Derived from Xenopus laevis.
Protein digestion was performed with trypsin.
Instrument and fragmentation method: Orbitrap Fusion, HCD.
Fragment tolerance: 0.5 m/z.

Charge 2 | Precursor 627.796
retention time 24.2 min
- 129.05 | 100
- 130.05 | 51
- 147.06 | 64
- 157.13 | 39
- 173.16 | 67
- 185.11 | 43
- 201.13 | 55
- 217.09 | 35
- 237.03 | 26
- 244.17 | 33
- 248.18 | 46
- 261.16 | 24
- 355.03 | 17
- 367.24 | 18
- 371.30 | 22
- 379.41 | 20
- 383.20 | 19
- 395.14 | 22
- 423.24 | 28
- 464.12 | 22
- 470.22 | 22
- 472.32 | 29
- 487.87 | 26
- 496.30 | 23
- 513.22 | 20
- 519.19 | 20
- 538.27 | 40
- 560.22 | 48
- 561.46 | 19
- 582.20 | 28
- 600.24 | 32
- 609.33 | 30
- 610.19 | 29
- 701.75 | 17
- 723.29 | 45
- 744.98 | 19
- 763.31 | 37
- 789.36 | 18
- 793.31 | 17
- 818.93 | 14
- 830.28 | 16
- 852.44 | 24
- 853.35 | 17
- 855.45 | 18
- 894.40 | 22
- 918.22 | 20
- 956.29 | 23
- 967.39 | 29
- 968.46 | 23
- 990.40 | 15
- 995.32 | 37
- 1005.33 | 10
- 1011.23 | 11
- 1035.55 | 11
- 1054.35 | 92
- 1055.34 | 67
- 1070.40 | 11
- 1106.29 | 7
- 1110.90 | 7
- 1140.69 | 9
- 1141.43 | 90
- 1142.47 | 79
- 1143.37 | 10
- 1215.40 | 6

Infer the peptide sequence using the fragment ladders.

The 2+ precursor at m/z 627.796 corresponds to a neutral mass of 1253.577 Da.

From the C-terminus, the y series, with water plus one proton (19.018) as its origin:
y1 147.06: +128.04 = K/Q
y3 423.24: +276.18 = possibly E + F, or E + M(+15.99), or L/I + Y (order not shown)
y4 538.27: +115.03 = D
y6 723.29: +185.02 = possibly A + N, or G + K/Q (order not shown)
y7 852.44: +129.15 = E
y8 967.39: +114.95 = D
y9 1054.35: +86.96 = S
y10 1141.43: +87.08 = S
What remains between the final y ion and the whole peptide (MH+)? 113.15 = L/I

b ions, from the N-terminus, starting at a proton (1.007):
b2 201.13: +200.12 = possibly A + E, or C + P, or L/I + S, or T + V (order not shown)
b? 995.32: +794.19 = a gap of unknown composition
Spacing between the final b ion and MH+ minus water: 241.25 = possibly K/Q + L/I (order not shown)

b 995.32 plus y 423.24 differs from the neutral mass plus two protons by 162.97 = Y
b 995.32 plus y 147.06 differs from the neutral mass plus two protons by 113.21 = L/I

Putting the steps together: LSSDE<gap 185.02>DYL(K/Q). This is not a full sequence. L stands for leucine or isoleucine, which have the same mass.

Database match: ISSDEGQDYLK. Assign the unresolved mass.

Gap 185.02 -> GQ (185.080)
Its calculated mass is 1253.578 Da, and the precursor gives 1253.577.

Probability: 0.99
Peak labels: {"129.05": "y1-H2O+", "147.06": "y1+", "173.16": "a2+", "201.13": "b2+", "423.24": "y3+", "538.27": "y4+", "723.29": "y6+", "852.44": "y7+", "853.35": "y7+ isotope", "967.39": "y8+", "995.32": "b9+", "1054.35": "y9+", "1055.34": "y9+ isotope", "1141.43": "y10+", "1142.47": "y10+ isotope"}